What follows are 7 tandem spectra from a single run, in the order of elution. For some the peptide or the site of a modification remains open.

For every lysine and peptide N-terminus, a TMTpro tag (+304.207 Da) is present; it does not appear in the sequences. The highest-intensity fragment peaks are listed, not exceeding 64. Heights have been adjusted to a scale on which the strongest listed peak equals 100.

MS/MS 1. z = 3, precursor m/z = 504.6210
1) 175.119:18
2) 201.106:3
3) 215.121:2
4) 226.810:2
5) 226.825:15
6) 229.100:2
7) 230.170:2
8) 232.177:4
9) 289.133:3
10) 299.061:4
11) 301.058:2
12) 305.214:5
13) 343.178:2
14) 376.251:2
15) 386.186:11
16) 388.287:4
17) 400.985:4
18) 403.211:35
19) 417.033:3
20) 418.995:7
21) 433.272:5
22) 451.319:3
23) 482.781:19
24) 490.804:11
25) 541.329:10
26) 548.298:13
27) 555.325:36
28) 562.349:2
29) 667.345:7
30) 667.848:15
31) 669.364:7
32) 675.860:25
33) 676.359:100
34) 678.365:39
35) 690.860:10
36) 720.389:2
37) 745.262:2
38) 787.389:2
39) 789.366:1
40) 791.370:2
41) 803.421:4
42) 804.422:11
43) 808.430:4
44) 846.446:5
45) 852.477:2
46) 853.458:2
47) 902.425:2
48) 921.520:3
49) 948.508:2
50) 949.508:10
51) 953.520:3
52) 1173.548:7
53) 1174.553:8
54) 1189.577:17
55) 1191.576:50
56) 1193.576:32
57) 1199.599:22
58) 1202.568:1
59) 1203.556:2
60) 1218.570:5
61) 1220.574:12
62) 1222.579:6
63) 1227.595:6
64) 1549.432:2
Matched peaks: y1 at 175.119, y3 at 403.211, y5 2+ at 482.781, b1 at 433.272, b2 at 548.298, b3 2+ at 490.804, b4 2+ at 555.325, y2-NH3 at 289.133, y3-NH3 at 386.186, intact tag at 305.214
Suggested sequence: QDKEPMR
Conf.: strong
Mods: only the fixed ones | Calculated monoisotopic mass: 1510.8423 Da | Observed mass: 1510.841 Da | Order not shown by the fragments: P5-M6

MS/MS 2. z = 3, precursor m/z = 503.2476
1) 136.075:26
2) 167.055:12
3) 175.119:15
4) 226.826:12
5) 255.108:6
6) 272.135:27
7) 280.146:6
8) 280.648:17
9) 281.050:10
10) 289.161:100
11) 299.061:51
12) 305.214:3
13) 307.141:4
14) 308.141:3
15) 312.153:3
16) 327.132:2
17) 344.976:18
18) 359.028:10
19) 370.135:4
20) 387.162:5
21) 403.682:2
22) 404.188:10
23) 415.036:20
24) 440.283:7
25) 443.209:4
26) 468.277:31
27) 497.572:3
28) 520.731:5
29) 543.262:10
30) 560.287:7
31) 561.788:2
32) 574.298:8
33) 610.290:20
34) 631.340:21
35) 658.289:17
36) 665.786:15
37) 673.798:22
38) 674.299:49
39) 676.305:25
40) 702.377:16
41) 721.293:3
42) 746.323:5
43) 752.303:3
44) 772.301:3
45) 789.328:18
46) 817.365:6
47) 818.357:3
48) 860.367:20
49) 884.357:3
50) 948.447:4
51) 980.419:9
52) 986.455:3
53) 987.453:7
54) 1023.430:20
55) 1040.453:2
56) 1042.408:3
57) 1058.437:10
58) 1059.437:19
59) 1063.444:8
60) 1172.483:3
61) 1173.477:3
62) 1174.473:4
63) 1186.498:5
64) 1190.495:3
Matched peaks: y1 at 175.119, y2 at 289.161, y3 at 404.188, y4 at 560.287, y4 2+ at 280.648, y6 2+ at 403.682, y8 at 1040.453, y8 2+ at 520.731, b1 at 468.277, b2 at 631.340, b3 at 702.377, b5 at 948.447, b7 2+ at 610.290, y2-NH3 at 272.135, y3-NH3 at 387.162, y4-NH3 at 543.262, y5-NH3 at 658.289, y6-NH3 at 789.328, y7-NH3 at 860.367, y8-NH3 at 1023.430, a1 at 440.283, parent-NH3 3+ at 497.572, imm(Y) at 136.075, intact tag at 305.214
Suggested sequence: YYAMDRDNR
Conf.: very strong
Mods: only the fixed ones | Calculated monoisotopic mass: 1506.7210 Da | Observed mass: 1506.721 Da | Order not shown by the fragments: M4-D5

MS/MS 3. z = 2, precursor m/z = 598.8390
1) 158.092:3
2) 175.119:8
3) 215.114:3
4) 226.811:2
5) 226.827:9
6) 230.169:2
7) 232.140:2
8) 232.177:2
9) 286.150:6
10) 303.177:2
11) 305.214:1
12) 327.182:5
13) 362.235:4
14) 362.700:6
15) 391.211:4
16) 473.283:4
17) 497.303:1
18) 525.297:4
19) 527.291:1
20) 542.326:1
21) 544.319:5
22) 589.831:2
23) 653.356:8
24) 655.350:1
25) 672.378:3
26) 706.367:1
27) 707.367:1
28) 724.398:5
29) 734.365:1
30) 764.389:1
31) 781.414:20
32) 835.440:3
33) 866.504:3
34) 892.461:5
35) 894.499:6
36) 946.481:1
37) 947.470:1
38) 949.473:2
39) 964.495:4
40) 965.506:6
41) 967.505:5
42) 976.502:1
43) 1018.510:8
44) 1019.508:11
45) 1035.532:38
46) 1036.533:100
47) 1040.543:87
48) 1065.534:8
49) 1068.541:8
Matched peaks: y1 at 175.119, y2 at 232.140, y3 at 303.177, y5 at 473.283, y6 at 544.319, y7 at 672.378, y8 at 835.440, b1 at 362.235, b2 at 525.297, b3 at 653.356, b4 at 724.398, b5 at 781.414, b6 at 894.499, y1-NH3 at 158.092, y2-NH3 at 215.114, y3-NH3 at 286.150, y6-NH3 at 527.291, y7-NH3 at 655.350, b4-NH3 at 707.367, b5-NH3 at 764.389, a2 at 497.303, a6 at 866.504, parent-H2O 2+ at 589.831, intact tag at 305.214
Suggested sequence: GYQAGIAGR
Conf.: very strong
Mods: only the fixed ones | Calculated monoisotopic mass: 1195.6634 Da | Observed mass: 1195.663 Da | Order not shown by the fragments: none

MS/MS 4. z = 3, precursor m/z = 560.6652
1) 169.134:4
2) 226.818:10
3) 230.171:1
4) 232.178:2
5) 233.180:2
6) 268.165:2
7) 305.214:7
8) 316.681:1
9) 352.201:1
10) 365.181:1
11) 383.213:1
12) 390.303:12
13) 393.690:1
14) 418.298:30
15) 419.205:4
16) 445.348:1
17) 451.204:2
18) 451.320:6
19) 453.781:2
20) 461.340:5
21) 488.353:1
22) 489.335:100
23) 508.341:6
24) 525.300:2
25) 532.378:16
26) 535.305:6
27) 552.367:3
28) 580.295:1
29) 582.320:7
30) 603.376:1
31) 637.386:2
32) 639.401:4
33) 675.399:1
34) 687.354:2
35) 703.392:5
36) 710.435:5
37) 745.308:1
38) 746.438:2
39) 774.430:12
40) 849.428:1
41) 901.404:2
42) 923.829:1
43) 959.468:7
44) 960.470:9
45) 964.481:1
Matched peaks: y1 at 451.320, y2 at 552.367, y3 at 639.401, y4 at 710.435, y6 2+ at 453.781, b2 at 535.305, b4 at 703.392, b5 at 774.430, a4 at 675.399, a5 at 746.438, intact tag at 305.214
Suggested sequence: TEPAAPVASTK
Conf.: strong
Mods: only the fixed ones | Calculated monoisotopic mass: 1678.9751 Da | Observed mass: 1678.974 Da | Order not shown by the fragments: T1-E2, P3-A4, P6-V7

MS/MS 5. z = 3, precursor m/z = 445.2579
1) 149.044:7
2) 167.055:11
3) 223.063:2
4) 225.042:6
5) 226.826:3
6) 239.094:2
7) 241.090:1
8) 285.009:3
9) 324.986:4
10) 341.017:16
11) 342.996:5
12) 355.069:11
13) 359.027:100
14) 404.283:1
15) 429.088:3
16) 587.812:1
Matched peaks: no assignments
Suggested sequence: EMLPEVRR
Conf.: weak
Observed mass: 1332.752 Da

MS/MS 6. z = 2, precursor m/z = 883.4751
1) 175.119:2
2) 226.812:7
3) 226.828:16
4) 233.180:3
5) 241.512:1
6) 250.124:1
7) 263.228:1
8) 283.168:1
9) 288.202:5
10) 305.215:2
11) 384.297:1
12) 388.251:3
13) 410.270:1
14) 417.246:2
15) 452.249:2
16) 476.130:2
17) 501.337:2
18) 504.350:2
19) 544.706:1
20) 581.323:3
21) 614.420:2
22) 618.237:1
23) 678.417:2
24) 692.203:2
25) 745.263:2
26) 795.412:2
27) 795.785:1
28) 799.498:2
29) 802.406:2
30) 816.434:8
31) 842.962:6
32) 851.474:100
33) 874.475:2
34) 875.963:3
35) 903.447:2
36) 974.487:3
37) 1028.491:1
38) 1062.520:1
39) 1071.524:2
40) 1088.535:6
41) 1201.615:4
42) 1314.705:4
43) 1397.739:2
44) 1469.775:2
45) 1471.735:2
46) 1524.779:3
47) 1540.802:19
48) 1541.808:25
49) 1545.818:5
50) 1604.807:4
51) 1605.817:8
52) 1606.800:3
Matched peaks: y1 at 175.119, y2 at 288.202, y3 at 417.246, y6 at 802.406, y7 at 903.447, y8 at 974.487, y9 at 1088.535, y10 at 1201.615, y11 at 1314.705, b1 at 452.249, b3 at 678.417, b2-CH4SO at 501.337, b3-CH4SO at 614.420, b5-CH4SO at 799.498, parent-CH4SO 2+ at 851.474, parent-H2O 2+ at 874.475, intact tag at 305.215
Suggested sequence: M[Oxidation]LINATQQEELR
Conf.: strong
Mods: oxidation on M1 | Calculated monoisotopic mass: 1764.9365 Da | Observed mass: 1764.936 Da | Order not shown by the fragments: Q7-E9

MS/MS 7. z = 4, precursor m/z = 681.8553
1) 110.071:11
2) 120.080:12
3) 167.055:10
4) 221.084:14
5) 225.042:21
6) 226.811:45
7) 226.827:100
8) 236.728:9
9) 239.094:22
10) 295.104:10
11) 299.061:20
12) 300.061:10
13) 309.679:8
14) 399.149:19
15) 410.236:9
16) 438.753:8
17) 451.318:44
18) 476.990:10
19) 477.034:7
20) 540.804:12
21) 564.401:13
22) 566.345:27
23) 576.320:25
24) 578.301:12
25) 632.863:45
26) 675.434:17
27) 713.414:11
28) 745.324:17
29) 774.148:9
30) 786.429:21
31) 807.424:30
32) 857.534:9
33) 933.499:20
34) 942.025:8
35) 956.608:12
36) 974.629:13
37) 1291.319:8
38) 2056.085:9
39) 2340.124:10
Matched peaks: y1 at 451.318, y2 at 566.345, y3 at 713.414, b6 2+ at 540.804, b7 2+ at 576.320, b8 2+ at 632.863, b11 2+ at 807.424, internal ADPD at 399.149, imm(F) at 120.080
Suggested sequence: RLDEVYALYADPDADFDK
Conf.: strong
Mods: only the fixed ones | Calculated monoisotopic mass: 2723.3940 Da | Observed mass: 2723.392 Da | Order not shown by the fragments: R1-Y6, Y9-D11, P12-D15

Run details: Digestion: trypsin. The instrument in this experiment was Orbitrap Fusion Lumos.